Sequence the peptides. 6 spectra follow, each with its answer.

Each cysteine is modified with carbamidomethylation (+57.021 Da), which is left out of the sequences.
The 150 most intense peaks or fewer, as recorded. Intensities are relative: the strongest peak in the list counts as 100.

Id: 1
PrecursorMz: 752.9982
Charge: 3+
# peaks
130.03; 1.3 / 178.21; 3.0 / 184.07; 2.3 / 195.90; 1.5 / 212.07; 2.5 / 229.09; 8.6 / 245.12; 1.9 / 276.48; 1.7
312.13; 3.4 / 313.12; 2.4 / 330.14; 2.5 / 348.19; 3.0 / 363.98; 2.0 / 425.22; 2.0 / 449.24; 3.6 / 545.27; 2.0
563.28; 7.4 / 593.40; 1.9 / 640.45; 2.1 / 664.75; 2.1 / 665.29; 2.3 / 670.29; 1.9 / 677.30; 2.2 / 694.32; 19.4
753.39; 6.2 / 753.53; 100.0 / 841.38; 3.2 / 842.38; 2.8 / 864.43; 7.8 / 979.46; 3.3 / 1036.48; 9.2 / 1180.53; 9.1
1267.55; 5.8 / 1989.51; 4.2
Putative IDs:
* NNTLNTSNMSGSGDGIMNTSNK (almost certain)
Protein match: Kinesin-related protein 4-like (LOC113502691, A0A7E5WHH8)
Protein positions: 318-339
Observed mass: 2255.973 Da
Stretches of unproven order: L4-M9, G11-S12, G15-I16, S20-K22
Interpreted peaks:
212.07: b2-NH3
229.09: b2
312.13: b3-H2O
313.12: b3-NH3
330.14: b3
348.19: y3
425.22: b4-H2O
449.24: y4
545.27: y5-H2O
563.28: y5
677.30: y6-NH3
694.32: y6
841.38: b8-H2O
842.38: b8-NH3
864.43: y8
979.46: y9
1036.48: y10
1180.53: y12
1267.55: y13

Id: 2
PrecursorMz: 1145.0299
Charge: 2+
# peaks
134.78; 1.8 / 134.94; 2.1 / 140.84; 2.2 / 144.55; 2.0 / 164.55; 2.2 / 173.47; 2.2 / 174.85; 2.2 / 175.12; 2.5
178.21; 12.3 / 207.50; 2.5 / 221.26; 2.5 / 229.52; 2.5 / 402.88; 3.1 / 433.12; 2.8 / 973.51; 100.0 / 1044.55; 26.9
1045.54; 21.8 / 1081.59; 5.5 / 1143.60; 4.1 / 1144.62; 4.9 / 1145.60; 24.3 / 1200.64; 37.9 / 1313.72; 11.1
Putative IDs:
* IGEDSDDDELGVAPPVNDIYR (highly likely)
Protein match: Protein suppressor of forked (LOC113502731, A0A7E5WIN8)
Protein positions: 699-719
Observed mass: 2288.045 Da
Stretches of unproven order: I1-E9, G11-V12, P14-Y20
Interpreted peaks:
175.12: y1
433.12: int. DSDD
973.51: y8
1044.55: y9
1200.64: y11
1313.72: y12

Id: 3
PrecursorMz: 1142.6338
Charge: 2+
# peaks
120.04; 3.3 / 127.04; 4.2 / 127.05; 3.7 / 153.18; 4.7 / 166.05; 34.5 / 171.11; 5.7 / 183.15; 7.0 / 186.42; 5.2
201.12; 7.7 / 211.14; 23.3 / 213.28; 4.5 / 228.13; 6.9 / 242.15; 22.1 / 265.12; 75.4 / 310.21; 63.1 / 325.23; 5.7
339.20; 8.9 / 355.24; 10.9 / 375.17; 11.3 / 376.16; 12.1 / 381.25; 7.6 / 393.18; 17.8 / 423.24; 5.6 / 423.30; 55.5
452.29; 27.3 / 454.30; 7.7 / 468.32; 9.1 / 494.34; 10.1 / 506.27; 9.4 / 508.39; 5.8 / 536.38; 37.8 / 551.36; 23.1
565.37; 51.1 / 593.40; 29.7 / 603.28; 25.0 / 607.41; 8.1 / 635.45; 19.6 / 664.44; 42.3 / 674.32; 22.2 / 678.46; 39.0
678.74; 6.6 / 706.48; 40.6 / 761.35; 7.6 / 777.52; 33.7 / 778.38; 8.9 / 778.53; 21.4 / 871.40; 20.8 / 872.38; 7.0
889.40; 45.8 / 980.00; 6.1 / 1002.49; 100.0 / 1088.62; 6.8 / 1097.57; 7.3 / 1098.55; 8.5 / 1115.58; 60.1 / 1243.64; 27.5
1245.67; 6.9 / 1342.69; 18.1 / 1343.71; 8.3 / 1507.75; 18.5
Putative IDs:
* VAAPIVLLPGTAFEASQILQVM(+15.99) (almost certain)
Observed mass: 2283.253 Da
Stretches of unproven order: V1-A2, P9-I18
Interpreted peaks:
166.05: y1
171.11: b2
201.12: y2-CH4SO
242.15: b3
265.12: y2
310.21: int. PIV
339.20: b4
355.24: int. QIL
375.17: y3-H2O
376.16: y3-NH3
381.25: int. APIV
393.18: y3
423.30: int. PIVL
452.29: b5
454.30: int. ILQV
506.27: y4
536.38: int. PIVLL
551.36: b6
603.28: int. PGTAFE
664.44: b7
777.52: b8
1507.75: y14

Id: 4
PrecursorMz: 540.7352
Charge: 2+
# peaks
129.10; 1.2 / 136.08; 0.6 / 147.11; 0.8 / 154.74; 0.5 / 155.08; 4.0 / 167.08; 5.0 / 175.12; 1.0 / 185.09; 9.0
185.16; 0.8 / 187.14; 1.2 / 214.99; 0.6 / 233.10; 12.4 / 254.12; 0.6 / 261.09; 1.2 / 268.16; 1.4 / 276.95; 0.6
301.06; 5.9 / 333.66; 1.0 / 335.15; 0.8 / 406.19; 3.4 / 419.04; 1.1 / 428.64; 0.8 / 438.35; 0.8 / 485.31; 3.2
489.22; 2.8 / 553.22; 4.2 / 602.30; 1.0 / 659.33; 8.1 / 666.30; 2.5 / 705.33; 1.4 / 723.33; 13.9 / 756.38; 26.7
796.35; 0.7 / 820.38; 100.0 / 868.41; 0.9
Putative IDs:
* EMPGLM(+15.99)ACR (almost certain)
Observed mass: 1079.456 Da
Stretches of unproven order: E1-M2
Interpreted peaks:
155.08: int. PG
175.12: y1
233.10: a2
261.09: b2
268.16: int. PGL
333.66: y5++
335.15: y2
406.19: y3
489.22: y4-CH4SO
553.22: y4
602.30: y5-CH4SO
659.33: y6-CH4SO
666.30: y5
723.33: y6
756.38: y7-CH4SO
820.38: y7

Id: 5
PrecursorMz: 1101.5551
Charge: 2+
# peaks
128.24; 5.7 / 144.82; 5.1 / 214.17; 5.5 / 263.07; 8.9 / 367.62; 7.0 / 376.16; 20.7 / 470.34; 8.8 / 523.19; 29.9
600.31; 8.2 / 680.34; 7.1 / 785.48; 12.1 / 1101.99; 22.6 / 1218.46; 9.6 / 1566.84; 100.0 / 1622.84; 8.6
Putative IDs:
* LM(+15.99)DM(+15.99)IPQEDVNVVSEPLIK (highly likely)
Protein match: EH domain-containing protein 3 (LOC113499725, A0A7E5W7A8)
Protein positions: 390-408
Observed mass: 2201.096 Da
Stretches of unproven order: L1-D3, P6-V12, V13-E15, P16-K19
Interpreted peaks:
263.07: int. M(+15.99)D
376.16: b3
470.34: y4
523.19: b4
785.48: y7
1566.84: y14

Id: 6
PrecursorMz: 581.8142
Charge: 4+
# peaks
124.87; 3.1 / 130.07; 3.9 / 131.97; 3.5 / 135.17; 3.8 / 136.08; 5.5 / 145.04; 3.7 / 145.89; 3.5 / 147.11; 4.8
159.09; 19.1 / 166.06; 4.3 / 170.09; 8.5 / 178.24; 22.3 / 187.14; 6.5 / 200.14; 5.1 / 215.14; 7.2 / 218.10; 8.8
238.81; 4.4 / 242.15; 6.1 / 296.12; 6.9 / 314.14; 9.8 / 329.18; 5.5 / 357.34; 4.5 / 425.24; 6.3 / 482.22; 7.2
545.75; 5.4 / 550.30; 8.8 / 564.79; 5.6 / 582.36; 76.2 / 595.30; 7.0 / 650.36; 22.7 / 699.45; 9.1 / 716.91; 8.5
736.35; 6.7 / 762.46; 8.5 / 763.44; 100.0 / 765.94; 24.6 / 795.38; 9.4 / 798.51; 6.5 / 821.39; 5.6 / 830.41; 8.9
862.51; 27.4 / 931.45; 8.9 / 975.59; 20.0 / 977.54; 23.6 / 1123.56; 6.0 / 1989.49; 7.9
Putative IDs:
* NMVHLAEPTDLQLVLDM(+15.99)IKK (highly likely)
Protein match: Pentatricopeptide repeat-containing protein 2, mitochondrial-like (LOC113504744, A0A7E5WRQ0)
Protein positions: 84-103
Observed mass: 2323.228 Da
Stretches of unproven order: N1-H4, A6-E7, T9-Q12, D16-K19
Interpreted peaks:
147.11: y1
218.10: a2
242.15: int. LQ
296.12: int. PTD-H2O
314.14: int. PTD
482.22: b4
545.75: b10-H2O++
595.30: b5
650.36: y5
716.91: y12++
763.44: y6
795.38: b7
798.51: y7-CH4SO
862.51: y7
975.59: y8

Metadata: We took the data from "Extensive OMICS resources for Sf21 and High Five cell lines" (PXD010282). Species in the dataset: Spodoptera frugiperda and Trichoplusia ni. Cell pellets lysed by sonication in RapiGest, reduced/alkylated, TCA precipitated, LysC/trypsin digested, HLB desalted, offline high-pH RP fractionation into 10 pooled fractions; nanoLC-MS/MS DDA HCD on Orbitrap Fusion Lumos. The proteins had been digested by trypsin. Charge deconvolution was applied to those fragments whose charge was readable.